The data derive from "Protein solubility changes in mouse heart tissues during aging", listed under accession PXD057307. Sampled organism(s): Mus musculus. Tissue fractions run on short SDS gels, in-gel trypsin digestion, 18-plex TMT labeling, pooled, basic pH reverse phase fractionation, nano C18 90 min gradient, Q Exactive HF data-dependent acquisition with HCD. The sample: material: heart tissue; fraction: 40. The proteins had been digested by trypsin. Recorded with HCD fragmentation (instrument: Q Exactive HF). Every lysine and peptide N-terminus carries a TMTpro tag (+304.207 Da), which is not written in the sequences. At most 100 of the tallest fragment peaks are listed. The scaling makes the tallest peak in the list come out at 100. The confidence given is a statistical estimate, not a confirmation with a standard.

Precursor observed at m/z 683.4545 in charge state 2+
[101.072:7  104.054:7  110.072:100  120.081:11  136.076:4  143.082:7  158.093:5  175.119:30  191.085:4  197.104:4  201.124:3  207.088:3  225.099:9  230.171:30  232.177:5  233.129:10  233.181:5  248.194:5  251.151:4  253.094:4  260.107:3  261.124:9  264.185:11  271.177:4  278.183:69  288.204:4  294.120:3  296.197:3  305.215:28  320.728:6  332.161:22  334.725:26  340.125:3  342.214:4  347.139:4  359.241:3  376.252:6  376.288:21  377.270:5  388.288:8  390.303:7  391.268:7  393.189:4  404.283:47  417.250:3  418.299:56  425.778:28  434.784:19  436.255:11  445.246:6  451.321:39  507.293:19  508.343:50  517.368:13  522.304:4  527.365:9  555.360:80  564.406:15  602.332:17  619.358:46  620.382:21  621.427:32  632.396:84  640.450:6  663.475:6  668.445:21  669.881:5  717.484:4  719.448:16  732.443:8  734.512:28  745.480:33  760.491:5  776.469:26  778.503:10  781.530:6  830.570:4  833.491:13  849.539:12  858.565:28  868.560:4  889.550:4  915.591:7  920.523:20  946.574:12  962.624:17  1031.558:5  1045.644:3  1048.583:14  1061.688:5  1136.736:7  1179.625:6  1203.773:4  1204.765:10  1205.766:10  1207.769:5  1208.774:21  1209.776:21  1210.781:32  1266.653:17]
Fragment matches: y1 +K = 451.321, y2 +G = 508.343, y3 +L = 621.427, y4 +I = 734.512, y5 +D = 849.539, y6 +L = 962.624, b1 +V = 404.283, b2 +L = 517.368, b3 +D = 632.396, b4 +I = 745.480, b5 +L = 858.565, b6 +G = 915.591, y4-NH3 = 717.484, a1 = 376.288, a5 = 830.570, cleaved tag = 305.215
Match: VLDILGK (confidence 0.99)
PTMs: only the fixed ones
Error: +4.1 ppm
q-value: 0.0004
Protein's organism: Mus musculus
Measured neutral mass: 1364.894 Da